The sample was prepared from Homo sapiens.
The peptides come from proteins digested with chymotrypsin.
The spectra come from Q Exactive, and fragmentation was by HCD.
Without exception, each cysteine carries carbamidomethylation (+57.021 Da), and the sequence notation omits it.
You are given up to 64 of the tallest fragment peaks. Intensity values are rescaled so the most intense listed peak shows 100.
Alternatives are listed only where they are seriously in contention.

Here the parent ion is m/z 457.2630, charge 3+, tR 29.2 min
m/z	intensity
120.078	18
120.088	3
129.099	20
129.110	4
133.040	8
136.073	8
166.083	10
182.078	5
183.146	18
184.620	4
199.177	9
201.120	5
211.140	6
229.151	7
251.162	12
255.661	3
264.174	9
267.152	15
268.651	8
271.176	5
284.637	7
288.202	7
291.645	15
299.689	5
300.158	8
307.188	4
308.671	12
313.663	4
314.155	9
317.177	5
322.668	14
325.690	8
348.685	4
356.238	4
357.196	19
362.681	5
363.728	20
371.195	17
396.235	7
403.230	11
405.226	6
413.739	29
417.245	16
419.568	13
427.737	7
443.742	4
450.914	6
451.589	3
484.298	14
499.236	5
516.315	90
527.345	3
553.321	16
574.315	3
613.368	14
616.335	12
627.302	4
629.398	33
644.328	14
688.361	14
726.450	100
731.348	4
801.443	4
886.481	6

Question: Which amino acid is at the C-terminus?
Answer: L/I (leucine or isoleucine).

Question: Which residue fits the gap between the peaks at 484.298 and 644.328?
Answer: Spacing 160.030 -> cysteine (C) with carbamidomethylation, residue mass 160.031.

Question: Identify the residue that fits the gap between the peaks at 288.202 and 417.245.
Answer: A difference of 129.043 is observed; it matches glutamate (E), residue mass 129.043.

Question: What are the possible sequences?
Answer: RKAQCPIVERL, very high, 99%

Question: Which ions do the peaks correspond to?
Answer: y2 +RL 288.202; y3 +E 417.245; y4 +V 516.315; y5 +I 629.398; y6 +P 726.450; y6++ 363.728; y7 +C 886.481; y7++ 443.742; y10+++ +KAQ 405.226; b3 +RKA 356.238; b4 +Q 484.298; b5 +C 644.328; b5++ 322.668; b6++ +P 371.195; b7++ +I 427.737; y2-NH3 271.176; b5-NH3 627.302; b5-H2O++ 313.663; b5-NH3++ 314.155; b6-NH3++ 362.681; a5 616.335; parent-NH3+++ 451.589; int(QCPI) 499.236